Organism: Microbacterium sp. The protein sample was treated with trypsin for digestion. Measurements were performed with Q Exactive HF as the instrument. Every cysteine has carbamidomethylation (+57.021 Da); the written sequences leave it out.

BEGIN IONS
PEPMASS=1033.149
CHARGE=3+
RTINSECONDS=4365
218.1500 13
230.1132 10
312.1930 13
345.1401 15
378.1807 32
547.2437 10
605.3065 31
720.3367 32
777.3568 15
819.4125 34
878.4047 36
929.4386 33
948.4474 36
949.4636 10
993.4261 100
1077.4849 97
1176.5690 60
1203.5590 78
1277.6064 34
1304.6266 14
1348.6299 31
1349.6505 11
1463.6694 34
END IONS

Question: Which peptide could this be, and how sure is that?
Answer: RSESGM[Oxidation]ITDPITTTQDATVEEVDNLCAK [0.99]

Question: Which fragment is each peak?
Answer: y(2) at 218.1500, y(3) at 378.1807, y(5) at 605.3065, y(6) at 720.3367, y(7) at 819.4125, y(8) at 948.4474, y(9) at 1077.4849, y(10) at 1176.5690, y(11) at 1277.6064, y(12) at 1348.6299, y(13) at 1463.6694, b(7) at 777.3568, b(8) at 878.4047, b(9) at 993.4261, b(11) at 1203.5590, b(12) at 1304.6266, b(9)-CH4SO at 929.4386, int. TQ at 230.1132, int. PIT at 312.1930, int. TQD at 345.1401

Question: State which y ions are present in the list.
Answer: y2, y3, y5, y6, y7, y8, y9, y10, y11, y12 and y13.

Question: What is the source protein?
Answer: IMP dehydrogenase (guaB, A0ACD4B9H0, Microbacterium maritypicum), residues 91 to 118.